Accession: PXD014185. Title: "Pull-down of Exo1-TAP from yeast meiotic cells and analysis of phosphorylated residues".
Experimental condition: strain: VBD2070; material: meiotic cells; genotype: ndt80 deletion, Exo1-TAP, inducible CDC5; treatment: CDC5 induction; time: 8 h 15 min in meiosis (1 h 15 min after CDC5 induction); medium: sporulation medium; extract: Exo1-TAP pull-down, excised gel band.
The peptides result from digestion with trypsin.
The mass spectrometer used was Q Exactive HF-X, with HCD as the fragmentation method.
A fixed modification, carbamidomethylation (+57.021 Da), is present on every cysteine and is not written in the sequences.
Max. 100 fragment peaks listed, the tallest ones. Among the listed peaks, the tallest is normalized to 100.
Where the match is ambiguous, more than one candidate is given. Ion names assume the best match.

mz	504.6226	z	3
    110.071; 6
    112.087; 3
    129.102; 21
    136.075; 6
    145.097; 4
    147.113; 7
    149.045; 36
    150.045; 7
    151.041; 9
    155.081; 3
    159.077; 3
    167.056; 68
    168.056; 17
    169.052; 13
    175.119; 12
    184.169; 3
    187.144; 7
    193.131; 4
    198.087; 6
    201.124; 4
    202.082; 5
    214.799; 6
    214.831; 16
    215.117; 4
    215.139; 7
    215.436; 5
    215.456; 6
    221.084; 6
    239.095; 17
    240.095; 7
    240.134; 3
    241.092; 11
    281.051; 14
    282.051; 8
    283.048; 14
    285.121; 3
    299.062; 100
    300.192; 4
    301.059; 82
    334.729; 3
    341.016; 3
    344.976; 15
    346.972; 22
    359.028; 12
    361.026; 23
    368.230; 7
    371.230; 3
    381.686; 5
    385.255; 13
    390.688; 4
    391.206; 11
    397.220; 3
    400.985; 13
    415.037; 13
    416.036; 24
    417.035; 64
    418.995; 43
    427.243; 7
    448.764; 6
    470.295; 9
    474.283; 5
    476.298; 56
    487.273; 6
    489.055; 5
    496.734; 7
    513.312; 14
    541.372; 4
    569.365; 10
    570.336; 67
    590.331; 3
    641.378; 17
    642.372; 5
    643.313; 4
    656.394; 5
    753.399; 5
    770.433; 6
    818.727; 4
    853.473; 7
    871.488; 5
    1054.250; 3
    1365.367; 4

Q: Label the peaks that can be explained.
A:
m/z 175.12: y1
m/z 385.26: y3
m/z 193.13: y3 2+
m/z 513.31: y5
m/z 570.34: y6
m/z 641.38: y7
m/z 371.23: b3
m/z 470.30: b4
m/z 569.37: b5
m/z 656.39: b6
m/z 770.43: b7
m/z 871.49: b8
m/z 368.23: y3-NH3
m/z 240.13: b2-H2O
m/z 853.47: b8-H2O
m/z 427.24: b8-H2O 2+
m/z 541.37: a5
m/z 112.09: Imm-R-NH3

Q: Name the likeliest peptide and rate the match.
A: KEIVVSNTAGGAPLR
Confidence in the match: confident, 99%

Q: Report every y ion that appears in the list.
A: y1, y3, y5, y6 and y7.

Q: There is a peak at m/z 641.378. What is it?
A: m/z 641.378, ion y7, the last 7 residues (AGGAPLR), charge 1+.

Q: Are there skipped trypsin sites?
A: Cleavage was missed after K1, for a total of 1.

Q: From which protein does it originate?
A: Protein transport protein SEC24 (SEC24, P40482), residues 688 to 702.